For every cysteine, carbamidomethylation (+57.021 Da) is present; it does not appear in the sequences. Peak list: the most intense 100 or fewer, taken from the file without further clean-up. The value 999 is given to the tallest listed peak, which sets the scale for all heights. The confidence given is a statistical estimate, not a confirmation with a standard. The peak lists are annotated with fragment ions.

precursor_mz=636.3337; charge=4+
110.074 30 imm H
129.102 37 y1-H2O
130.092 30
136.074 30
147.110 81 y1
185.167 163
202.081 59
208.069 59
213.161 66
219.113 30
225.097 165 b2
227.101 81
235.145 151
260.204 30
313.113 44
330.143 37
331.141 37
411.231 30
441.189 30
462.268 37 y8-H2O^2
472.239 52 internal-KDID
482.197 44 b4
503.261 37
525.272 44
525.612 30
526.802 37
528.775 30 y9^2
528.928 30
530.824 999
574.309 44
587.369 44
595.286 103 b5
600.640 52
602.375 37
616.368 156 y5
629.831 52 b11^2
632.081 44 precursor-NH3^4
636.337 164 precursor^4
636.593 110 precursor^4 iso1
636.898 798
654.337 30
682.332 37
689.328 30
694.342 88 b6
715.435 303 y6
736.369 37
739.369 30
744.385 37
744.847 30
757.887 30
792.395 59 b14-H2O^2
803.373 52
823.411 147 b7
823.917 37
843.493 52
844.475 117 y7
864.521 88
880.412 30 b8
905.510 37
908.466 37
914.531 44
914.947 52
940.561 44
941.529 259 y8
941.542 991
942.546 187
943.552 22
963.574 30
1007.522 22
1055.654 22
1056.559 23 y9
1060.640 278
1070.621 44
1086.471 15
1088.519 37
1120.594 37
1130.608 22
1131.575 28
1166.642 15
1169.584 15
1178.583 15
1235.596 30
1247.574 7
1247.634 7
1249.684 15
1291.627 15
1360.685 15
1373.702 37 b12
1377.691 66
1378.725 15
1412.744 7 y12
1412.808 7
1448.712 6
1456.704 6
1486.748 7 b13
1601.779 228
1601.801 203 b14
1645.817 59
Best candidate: SHQELVEGHLKDIDPEVDQIIK - firm
Molecular formula: C111H180N30O38
Backbone bonds with an ion: 15 of 21
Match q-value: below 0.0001
Neutral mass: 2541.306 Da
Another precursor seems to contribute: VYPANKFWVNPDCGLK [z=3] - y6 689.328, y7 803.373, y9 1088.519, y14 1645.817

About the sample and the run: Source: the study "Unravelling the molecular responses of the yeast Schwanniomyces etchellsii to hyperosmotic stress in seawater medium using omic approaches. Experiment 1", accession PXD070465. The protease here was trypsin. Instrument | TripleTOF 6600+.